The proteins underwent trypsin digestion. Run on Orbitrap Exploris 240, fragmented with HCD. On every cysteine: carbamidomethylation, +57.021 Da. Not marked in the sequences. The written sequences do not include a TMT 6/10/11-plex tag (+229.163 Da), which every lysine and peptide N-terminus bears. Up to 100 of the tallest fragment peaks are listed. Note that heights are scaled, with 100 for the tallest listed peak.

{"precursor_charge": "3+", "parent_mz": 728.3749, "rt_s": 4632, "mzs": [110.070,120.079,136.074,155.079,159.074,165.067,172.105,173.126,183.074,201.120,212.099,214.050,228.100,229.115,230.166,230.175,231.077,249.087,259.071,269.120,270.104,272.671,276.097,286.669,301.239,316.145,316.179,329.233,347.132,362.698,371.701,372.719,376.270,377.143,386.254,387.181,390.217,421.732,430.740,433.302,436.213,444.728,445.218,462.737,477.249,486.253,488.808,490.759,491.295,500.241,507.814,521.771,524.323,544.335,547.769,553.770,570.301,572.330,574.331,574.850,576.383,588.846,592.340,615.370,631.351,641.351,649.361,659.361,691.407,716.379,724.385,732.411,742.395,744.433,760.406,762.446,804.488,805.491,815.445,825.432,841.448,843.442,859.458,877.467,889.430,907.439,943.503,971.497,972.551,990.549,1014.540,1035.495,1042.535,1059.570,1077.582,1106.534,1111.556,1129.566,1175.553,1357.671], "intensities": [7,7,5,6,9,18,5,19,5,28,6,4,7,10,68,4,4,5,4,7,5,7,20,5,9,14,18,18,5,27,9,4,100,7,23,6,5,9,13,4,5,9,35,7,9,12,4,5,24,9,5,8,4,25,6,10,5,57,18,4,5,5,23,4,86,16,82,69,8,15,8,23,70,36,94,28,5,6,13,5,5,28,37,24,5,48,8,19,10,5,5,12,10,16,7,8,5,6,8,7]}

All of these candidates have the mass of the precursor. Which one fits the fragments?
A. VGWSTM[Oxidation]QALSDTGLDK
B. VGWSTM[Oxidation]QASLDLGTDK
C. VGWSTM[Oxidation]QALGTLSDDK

(B)

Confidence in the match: 99%
Fragment annotation:
AS internal	159.074
SL-28 internal	173.126
SL internal	201.120
LD internal	229.115
cleaved tag	230.166
TM[Oxidation]-18 internal	231.077
TM[Oxidation] internal	249.087
M[Oxidation]Q internal	276.097
a1	301.239
SLD internal	316.145
y4-18^2	316.179
b1	329.233
M[Oxidation]QA internal	347.132
y5-18^2	372.719
y1	376.270
TM[Oxidation]Q internal	377.143
b2	386.254
ASLD internal	387.181
y2	491.295
a3	544.335
b3	572.330
y3-18	574.331
y3	592.340
y4-18	631.351
b4-18	641.351
y4	649.361
b4	659.361
a5	732.411
b5-18	742.395
y5-18	744.433
b5	760.406
y5	762.446
b6-64	843.442
y6-18	859.458
y6	877.467
b6-18	889.430
b6	907.439
b7-64	971.497
y7	990.549
b7	1035.495
b8-64	1042.535
y8-18	1059.570
y8	1077.582
b8	1106.534
b9-64	1129.566
b9-18	1175.553
b11-64	1357.671